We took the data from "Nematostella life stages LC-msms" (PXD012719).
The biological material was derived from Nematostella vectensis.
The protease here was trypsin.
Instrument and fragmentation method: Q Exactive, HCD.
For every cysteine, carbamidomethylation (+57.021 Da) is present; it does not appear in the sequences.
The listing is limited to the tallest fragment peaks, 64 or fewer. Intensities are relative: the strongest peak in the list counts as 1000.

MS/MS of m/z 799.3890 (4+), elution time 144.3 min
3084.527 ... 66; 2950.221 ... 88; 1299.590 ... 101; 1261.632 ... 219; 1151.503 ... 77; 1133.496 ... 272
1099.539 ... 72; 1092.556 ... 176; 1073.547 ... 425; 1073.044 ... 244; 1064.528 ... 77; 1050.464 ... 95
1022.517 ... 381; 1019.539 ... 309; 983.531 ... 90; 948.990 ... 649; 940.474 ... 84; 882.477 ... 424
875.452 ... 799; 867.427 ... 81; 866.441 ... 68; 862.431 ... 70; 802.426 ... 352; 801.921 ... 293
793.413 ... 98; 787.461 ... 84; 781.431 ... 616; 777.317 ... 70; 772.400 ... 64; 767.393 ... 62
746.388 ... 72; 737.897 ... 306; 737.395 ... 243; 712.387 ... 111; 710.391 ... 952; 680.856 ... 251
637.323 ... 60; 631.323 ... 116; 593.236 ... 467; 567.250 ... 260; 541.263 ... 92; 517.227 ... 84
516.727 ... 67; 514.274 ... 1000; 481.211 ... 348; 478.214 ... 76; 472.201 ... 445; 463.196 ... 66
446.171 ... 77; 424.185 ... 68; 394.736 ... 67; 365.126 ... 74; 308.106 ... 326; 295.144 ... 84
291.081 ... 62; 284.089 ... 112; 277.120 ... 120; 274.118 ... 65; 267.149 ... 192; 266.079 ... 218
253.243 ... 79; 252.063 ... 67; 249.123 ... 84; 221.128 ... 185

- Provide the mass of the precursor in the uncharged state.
  The expression (m/z − 1.00728) × 4 evaluates to 3193.527 Da.

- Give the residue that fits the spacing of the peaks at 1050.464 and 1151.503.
  A gap of 101.039 fits threonine (T), residue mass 101.048.

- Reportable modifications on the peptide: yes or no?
  Modifications to report: none.

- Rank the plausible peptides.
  {"FCGLDPSTTATFFFEIVNQHTAPVPQGGR": "99%"}

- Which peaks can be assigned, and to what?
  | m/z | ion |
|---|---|
| 514.274 | y5 |
| 710.391 | y7 |
| 781.431 | y8 |
| 882.477 | y9 |
| 1019.539 | y10 |
| 1261.632 | y12 |
| 631.323 | y12++ |
| 680.856 | y13++ |
| 737.395 | y14++ |
| 801.921 | y15++ |
| 875.452 | y16++ |
| 948.990 | y17++ |
| 1022.517 | y18++ |
| 1073.044 | y19++ |
| 308.106 | b2 |
| 365.126 | b3 |
| 478.214 | b4 |
| 593.236 | b5 |
| 777.317 | b7 |
| 1050.464 | b10 |
| 1151.503 | b11 |
| 249.123 | y5-NH3++ |
| 793.413 | y15-NH3++ |
| 866.441 | y16-H2O++ |
| 940.474 | y17-NH3++ |
| 1064.528 | y19-NH3++ |
| 1133.496 | b11-H2O |
| 267.149 | int. FF-CO |
| 277.120 | int. FE |
| 295.144 | int. FF |
| 424.185 | int. FFE |
| 446.171 | int. CGLD |
| 481.211 | int. NQHT |
| 737.897 | y14++ iso1 |
| 802.426 | y15++ iso1 |
| 1073.547 | y19++ iso1 |

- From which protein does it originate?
  Protein transport protein SEC23 (NEMVEDRAFT_v1g187740, A7SB00), residues 452 to 480.

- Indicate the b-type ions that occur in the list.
  b2, b3, b4, b5, b7, b10 and b11.

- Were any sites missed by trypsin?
  None were missed.